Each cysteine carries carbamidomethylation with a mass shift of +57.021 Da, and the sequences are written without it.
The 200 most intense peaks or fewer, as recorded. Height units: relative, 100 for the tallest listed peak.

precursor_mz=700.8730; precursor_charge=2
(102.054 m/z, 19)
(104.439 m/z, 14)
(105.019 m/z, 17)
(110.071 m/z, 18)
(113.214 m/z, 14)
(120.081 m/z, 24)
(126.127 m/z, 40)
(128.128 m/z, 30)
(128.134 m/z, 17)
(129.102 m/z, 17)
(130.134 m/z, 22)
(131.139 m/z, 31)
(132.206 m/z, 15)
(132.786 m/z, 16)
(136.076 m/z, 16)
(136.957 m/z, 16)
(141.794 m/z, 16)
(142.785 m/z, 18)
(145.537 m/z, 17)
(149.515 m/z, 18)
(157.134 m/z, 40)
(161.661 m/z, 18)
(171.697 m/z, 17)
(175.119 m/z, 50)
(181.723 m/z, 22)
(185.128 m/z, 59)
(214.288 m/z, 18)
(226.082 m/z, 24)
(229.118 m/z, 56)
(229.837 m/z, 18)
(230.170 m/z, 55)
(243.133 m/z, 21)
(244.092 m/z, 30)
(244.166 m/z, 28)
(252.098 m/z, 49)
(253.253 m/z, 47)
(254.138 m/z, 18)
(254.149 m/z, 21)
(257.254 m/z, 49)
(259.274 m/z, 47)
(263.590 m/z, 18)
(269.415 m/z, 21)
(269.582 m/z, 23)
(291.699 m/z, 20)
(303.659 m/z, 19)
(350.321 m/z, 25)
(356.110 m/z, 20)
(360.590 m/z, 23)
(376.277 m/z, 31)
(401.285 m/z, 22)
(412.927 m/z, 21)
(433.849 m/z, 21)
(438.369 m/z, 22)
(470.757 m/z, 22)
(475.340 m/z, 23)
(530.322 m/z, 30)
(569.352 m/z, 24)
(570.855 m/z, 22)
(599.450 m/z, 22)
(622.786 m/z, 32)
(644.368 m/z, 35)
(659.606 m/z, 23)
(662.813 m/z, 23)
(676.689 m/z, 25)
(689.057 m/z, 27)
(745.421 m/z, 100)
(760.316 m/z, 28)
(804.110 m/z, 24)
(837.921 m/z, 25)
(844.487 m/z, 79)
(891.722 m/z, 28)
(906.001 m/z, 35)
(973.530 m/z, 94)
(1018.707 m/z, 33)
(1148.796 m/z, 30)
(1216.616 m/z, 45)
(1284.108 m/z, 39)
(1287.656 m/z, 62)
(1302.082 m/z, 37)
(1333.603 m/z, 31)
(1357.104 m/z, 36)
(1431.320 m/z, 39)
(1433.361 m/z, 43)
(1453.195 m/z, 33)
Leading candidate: IANEEVTNELLR (99%)
Formula: C59H101N17O22
Precursor mass error: +0.5 ppm
Share of listed intensity explained: 24%
Bond coverage: 8 of 11
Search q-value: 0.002
Protein: TOM1-like protein 2 (MGAL_10B092367A, A0A8B6GRI0)
Position in protein: 173-184
Protein's organism: Mytilus galloprovincialis
Marked peaks: 175.119 y1 +R, 401.285 y3 +LL, 644.368 y5 +NE, 745.421 y6 +T, 844.487 y7 +V, 973.530 y8 +E, 1216.616 y10 +NE, 1287.656 y11 +A, 185.128 b2 +IA, 157.134 a2, 102.054 E immonium

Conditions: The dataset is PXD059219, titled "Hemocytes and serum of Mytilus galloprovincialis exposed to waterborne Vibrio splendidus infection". The specimen is from Mytilus galloprovincialis. Experimental condition: run type: fraction series; material: hemocytes; tmt mix: 5 control and 5 Vibrio splendidus infected pools; fraction: high pH fraction 1. Peptides were produced with trypsin as the protease. Measured on LTQ Orbitrap Elite.